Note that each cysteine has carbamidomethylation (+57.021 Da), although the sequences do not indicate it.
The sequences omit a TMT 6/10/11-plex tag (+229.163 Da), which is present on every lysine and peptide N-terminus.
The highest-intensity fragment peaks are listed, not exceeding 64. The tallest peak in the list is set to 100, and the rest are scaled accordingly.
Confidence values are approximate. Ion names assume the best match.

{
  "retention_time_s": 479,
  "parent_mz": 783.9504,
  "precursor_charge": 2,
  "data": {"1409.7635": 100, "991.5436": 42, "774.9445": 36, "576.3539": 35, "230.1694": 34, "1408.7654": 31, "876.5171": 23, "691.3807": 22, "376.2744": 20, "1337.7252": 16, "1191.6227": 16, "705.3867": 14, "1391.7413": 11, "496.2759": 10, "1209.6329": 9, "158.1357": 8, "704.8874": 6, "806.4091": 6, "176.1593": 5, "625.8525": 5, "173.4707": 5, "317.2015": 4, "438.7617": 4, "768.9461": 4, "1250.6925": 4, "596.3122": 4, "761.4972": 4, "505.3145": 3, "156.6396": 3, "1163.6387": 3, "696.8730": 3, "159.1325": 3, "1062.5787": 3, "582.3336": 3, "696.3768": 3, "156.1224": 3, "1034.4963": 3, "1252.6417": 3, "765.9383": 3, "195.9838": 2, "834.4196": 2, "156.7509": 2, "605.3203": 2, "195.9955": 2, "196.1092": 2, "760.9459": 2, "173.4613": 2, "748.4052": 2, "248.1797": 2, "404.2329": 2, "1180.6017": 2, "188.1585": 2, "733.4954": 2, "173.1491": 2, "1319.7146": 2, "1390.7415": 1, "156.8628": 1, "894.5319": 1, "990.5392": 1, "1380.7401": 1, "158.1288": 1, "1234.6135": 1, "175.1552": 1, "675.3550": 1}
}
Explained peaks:
intact tag: 230.1694
b1: 317.2015
y1: 376.2744
b2: 404.2329
b4^2+: 438.7617
b5^2+: 496.2759
y2: 505.3145
y3: 576.3539
y6^2+: 582.3336
b7^2+: 596.3122
y7^2+: 625.8525
y4: 691.3807
a3: 733.4954
b3: 761.4972
p-H2O^2+: 774.9445
y5: 806.4091
b4: 876.5171
b5: 991.5436
b6: 1062.5787
b7: 1191.6227
y7: 1250.6925
Interpretation: SSKDDAEK
Confidence: 99%
Elemental formula: C58[13C]12H118N13[15N]3O23 | Theoretical neutral mass: 1565.8869 Da | Precursor mass error: -0.4 ppm | Cleavages seen: 7 of 7 | Taxon: Chaetomium thermophilum

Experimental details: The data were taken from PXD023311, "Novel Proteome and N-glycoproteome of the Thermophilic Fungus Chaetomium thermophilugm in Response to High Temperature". Derived from Thermochaetoides thermophila. Recorded for this sample: strain: CGMCC 3.17990; material: mycelium; medium: CCM medium; time: 3 days growth; temperature: 30, 50 and 55 °C mixed in one TMT set; fraction: 7. Digestion protease: trypsin. The mass spectrometer used was Q Exactive Plus, with HCD as the fragmentation method.